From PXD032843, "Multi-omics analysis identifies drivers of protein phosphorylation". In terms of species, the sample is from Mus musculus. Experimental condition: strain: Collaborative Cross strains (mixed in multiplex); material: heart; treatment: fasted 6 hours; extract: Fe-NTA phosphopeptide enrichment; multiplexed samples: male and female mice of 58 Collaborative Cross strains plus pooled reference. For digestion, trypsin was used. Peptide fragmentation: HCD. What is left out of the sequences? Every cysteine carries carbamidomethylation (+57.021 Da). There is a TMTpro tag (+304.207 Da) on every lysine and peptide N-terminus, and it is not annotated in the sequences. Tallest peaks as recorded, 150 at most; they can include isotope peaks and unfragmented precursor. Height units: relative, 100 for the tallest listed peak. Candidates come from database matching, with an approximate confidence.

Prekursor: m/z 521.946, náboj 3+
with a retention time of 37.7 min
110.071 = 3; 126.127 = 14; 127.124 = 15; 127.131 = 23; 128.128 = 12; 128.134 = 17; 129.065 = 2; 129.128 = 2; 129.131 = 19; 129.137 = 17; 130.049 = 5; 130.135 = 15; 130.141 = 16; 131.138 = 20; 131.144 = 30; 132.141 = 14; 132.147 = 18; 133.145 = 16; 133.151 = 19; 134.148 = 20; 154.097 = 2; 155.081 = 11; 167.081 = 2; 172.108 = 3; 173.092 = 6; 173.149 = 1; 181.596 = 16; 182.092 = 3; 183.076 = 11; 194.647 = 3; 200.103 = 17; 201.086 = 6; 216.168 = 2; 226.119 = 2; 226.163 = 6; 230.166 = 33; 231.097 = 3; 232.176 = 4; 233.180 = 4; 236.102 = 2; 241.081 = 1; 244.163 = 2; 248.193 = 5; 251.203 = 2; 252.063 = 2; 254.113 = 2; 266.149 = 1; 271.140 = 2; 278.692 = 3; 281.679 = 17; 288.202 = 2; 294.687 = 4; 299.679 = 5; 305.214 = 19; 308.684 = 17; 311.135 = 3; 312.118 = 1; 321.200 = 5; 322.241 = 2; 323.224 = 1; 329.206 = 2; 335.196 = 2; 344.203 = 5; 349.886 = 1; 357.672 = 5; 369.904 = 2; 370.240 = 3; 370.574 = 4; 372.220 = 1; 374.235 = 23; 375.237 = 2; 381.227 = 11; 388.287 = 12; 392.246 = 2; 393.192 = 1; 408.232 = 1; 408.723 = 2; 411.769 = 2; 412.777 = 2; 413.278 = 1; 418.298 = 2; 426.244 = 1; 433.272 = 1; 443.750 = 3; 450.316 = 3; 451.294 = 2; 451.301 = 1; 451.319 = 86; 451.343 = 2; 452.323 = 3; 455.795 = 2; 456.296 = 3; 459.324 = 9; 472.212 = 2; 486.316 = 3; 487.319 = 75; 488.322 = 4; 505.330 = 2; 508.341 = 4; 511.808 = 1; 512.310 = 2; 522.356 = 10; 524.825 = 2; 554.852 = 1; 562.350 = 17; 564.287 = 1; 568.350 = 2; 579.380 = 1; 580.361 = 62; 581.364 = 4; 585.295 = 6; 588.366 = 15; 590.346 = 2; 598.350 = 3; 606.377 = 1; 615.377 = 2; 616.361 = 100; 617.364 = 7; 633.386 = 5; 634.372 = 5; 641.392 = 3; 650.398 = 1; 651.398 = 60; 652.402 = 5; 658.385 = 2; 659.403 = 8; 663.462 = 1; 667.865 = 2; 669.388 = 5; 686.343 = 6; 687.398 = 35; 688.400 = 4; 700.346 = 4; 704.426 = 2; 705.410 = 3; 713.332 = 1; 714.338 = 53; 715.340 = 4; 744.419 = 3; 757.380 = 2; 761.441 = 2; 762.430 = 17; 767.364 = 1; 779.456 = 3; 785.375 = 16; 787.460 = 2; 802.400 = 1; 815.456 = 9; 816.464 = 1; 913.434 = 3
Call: S[Phospho]LEAQAEK, high, 99%
Elemental formula: C52[13C]14H113N12[15N]4O24P
Cleavages seen: 7 of 7
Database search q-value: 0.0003
Neutral mass: 1562.816 Da
Order not shown by the fragments: none
Marked peaks: 126.127 (tag reporter), 127.124 (tag reporter), 127.131 (tag reporter), 128.128 (tag reporter), 128.134 (tag reporter), 129.128 (tag reporter), 129.131 (tag reporter), 129.137 (tag reporter), 130.135 (tag reporter), 130.141 (tag reporter), 131.138 (tag reporter), 131.144 (tag reporter), 132.141 (tag reporter), 132.147 (tag reporter), 133.145 (tag reporter), 133.151 (tag reporter), 134.148 (tag reporter), 172.108 (AQ-CO internal), 173.092 (EA-CO internal), 183.076 (EA-H2O internal), 200.103 (AQ internal), 201.086 (EA internal), 226.163 (y(1)^2), 271.140 (AQA internal), 281.679 (y(2)-H2O^2), 305.214 (tag ion), 381.227 (y(4)-H2O^2), 451.319 (y(1)), 452.323 (y(1)+i), 472.212 (b(1)), 487.319 (b(2)-H3PO4), 488.322 (b(2)-H3PO4+i), 562.350 (y(2)-H2O), 580.361 (y(2)), 581.364 (y(2)+i), 585.295 (b(2)), 616.361 (b(3)-H3PO4), 617.364 (b(3)-H3PO4+i), 633.386 (y(3)-H2O), 634.372 (y(3)-NH3), 651.398 (y(3)), 652.402 (y(3)+i), 686.343 (a(3)), 687.398 (b(4)-H3PO4), 688.400 (b(4)-H3PO4+i), 714.338 (b(3)), 715.340 (b(3)+i), 757.380 (a(4)), 761.441 (y(4)-H2O), 762.430 (y(4)-NH3), 767.364 (b(4)-H2O), 779.456 (y(4)), 785.375 (b(4)), 815.456 (b(5)-H3PO4), 816.464 (b(5)-H3PO4+i), 913.434 (b(5))